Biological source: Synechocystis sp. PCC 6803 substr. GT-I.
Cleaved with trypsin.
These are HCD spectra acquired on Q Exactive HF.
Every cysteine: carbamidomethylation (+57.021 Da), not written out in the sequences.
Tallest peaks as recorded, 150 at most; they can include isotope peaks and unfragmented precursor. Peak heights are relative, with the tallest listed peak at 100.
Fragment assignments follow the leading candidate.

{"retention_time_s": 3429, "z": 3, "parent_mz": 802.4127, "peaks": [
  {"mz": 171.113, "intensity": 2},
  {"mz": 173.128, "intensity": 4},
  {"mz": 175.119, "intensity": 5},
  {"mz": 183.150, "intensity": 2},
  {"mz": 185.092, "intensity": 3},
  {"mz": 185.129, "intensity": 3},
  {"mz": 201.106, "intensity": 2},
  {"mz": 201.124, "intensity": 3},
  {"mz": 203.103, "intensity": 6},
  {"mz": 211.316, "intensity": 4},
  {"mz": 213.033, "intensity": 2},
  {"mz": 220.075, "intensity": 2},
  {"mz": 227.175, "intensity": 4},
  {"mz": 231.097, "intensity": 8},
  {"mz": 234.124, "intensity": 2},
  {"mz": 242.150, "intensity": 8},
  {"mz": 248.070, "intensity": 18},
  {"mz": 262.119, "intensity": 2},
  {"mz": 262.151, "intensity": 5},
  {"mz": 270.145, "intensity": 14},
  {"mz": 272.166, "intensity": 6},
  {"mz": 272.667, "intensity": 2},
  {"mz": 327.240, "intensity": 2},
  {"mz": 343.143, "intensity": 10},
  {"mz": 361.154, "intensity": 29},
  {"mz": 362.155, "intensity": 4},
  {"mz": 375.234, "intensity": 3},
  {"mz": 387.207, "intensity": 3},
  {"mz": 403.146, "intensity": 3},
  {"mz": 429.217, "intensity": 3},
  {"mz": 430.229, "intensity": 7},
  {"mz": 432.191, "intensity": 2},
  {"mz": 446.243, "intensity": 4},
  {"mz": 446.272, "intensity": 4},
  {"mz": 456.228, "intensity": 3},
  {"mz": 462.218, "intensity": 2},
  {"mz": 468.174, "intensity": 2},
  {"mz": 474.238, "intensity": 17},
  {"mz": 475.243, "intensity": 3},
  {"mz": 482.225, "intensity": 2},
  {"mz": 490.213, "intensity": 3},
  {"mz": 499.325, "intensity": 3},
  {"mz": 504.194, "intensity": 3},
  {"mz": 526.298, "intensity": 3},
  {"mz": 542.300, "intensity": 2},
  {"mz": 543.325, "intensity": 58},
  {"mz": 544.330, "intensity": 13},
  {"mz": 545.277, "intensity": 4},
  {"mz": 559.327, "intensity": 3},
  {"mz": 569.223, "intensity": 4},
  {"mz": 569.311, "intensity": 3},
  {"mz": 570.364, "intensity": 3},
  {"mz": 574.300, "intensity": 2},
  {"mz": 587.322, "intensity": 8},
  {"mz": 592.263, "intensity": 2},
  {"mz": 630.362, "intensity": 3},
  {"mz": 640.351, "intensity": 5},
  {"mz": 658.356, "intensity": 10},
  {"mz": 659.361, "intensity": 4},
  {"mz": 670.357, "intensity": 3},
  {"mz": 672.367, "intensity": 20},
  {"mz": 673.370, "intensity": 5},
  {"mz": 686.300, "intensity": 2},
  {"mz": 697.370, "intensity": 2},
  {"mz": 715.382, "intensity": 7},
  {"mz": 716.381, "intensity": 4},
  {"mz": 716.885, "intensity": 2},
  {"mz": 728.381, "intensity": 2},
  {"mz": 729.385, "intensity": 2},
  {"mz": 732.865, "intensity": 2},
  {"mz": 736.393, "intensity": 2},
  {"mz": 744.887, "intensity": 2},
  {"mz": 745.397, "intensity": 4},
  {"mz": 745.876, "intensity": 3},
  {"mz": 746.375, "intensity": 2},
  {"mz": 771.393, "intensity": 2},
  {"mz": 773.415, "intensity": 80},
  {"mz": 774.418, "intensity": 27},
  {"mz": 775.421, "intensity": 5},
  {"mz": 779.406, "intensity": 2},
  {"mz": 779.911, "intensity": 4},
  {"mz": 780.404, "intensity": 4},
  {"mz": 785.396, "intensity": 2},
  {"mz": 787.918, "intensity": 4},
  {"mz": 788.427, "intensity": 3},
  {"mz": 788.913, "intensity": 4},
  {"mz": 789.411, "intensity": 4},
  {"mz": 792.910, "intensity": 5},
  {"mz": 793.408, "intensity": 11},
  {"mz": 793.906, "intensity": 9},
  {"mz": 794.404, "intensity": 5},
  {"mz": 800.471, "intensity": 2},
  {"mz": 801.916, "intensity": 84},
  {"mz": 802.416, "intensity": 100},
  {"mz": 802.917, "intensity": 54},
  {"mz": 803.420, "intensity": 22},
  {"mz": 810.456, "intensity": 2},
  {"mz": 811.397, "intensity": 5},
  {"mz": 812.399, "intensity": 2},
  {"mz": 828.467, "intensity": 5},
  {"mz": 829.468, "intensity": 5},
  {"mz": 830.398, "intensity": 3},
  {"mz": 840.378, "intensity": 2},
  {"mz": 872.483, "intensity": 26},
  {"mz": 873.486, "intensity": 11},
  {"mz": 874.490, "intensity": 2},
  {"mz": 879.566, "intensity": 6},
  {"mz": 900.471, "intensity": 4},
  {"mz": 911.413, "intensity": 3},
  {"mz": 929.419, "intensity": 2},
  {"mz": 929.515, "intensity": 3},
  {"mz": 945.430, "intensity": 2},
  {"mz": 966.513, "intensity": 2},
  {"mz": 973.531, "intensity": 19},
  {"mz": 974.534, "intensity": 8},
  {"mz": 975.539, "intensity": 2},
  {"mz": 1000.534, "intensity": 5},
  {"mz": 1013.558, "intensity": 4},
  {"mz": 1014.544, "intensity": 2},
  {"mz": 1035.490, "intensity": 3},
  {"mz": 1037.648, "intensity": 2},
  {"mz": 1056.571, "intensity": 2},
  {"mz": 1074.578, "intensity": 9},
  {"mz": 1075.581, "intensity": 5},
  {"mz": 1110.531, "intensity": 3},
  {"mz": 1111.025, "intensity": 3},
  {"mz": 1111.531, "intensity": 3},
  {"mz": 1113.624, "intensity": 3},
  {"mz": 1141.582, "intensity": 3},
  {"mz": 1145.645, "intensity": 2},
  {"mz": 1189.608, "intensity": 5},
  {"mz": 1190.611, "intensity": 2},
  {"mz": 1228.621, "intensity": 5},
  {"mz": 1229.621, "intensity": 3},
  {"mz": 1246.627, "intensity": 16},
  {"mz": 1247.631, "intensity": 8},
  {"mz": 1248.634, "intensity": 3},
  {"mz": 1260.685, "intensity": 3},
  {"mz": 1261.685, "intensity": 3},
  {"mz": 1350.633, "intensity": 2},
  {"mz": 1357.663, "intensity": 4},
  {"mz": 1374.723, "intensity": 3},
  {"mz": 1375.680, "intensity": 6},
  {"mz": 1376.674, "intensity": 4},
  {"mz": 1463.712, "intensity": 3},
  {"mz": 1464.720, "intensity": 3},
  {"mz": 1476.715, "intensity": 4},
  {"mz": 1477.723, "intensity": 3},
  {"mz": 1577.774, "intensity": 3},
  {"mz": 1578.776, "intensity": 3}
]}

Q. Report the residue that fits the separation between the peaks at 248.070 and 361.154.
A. Gap: 113.084 | Match: leucine or isoleucine (L/I) | Residue mass: 113.084

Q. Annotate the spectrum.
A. 175.119 y1 +R, 262.151 y2 +S, 375.234 y3 +L, 446.272 y4 +A, 543.325 y5 +P, 272.166 y5 2+, 672.367 y6 +E, 773.415 y7 +T, 387.207 y7 2+, 872.483 y8 +V, 973.531 y9 +T, 1074.578 y10 +T, 1189.608 y11 +D, 1246.627 y12 +G, 1375.680 y13 +E, 1476.715 y14 +T, 1577.774 y15 +T, 248.070 b2 +SC, 361.154 b3 +L, 474.238 b4 +L, 587.322 b5 +L, 658.356 b6 +A, 715.382 b7 +G, 828.467 b8 +L, 929.515 b9 +T, 526.298 y5-NH3, 1056.571 y10-H2O, 1228.621 y12-H2O, 1357.663 y13-H2O, 343.143 b3-H2O, 456.228 b4-H2O, 569.311 b5-H2O, 640.351 b6-H2O, 697.370 b7-H2O, 810.456 b8-H2O, 1141.582 b11-H2O, 220.075 a2, 446.243 a4, 559.327 a5, 630.362 a6, 800.471 a8, 802.416 parent 3+, 171.113 GL internal, 173.128 TV-CO internal, 185.092 TT-H2O internal, 185.129 LA internal, 201.124 TV internal, 203.103 TT internal, 227.175 LL internal, 231.097 TE internal, 242.150 LAG internal, 403.146 TEGD internal, 272.667 y5 2+ isotope, 362.155 b3 isotope, 475.243 b4 isotope, 544.330 y5 isotope, 659.361 b6 isotope, 673.370 y6 isotope, 716.381 b7 isotope, 774.418 y7 isotope, 775.421 y7 2nd isotope, 829.468 b8 isotope, 873.486 y8 isotope, 874.490 y8 2nd isotope, 974.534 y9 isotope, 975.539 y9 2nd isotope, 1075.581 y10 isotope, 1190.611 y11 isotope, 1229.621 y12-H2O isotope, 1247.631 y12 isotope, 1248.634 y12 2nd isotope, 1376.674 y13 isotope, 1477.723 y14 isotope, 1578.776 y15 isotope

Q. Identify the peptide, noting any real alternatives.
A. SCLLLAGLTTEGDTTVTEPALSR
Conf.: 0.99